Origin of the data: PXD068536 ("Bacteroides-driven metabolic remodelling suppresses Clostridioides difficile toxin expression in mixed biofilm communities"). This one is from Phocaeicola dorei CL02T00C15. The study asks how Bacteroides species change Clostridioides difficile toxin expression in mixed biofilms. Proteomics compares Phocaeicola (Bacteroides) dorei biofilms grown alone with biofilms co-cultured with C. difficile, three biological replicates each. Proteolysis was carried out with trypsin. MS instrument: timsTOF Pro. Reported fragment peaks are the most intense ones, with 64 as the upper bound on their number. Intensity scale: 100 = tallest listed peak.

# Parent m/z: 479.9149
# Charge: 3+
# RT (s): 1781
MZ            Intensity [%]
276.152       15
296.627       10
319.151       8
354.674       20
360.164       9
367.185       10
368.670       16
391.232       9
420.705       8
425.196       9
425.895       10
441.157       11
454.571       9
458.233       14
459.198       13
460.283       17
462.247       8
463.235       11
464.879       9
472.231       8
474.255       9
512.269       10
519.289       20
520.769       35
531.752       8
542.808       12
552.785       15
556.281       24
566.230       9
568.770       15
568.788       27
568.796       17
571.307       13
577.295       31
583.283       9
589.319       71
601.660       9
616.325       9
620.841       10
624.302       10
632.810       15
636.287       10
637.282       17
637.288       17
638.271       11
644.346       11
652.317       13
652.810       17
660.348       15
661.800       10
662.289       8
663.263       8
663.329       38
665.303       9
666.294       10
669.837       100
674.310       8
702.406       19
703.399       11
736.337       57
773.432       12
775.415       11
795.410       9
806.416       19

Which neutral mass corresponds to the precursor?
1436.723 Da, obtained as 3 × (m/z − 1.00728).

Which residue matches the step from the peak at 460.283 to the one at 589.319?
The spacing of 129.036 matches glutamate (E), whose residue mass is 129.043.

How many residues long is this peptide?
Residue count: 13.

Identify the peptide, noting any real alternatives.
VGQHNEAIEALEK (0.99)

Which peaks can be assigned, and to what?
276.152 (y2), 360.164 (b7-NH3 2+), 368.670 (b7 2+), 460.283 (y4), 568.788 (y10-NH3 2+), 571.307 (y5-H2O), 577.295 (y10 2+), 589.319 (y5), 632.810 (y11-NH3 2+), 665.303 (b6), 669.837 (y12 2+), 702.406 (y6), 736.337 (b7), 773.432 (y7)

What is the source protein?
Tetratricopeptide repeat protein (FSA04_01715, A0A5C6LGG2), residues 502 to 514 (shared; other genes: 4).

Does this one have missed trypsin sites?
No, none.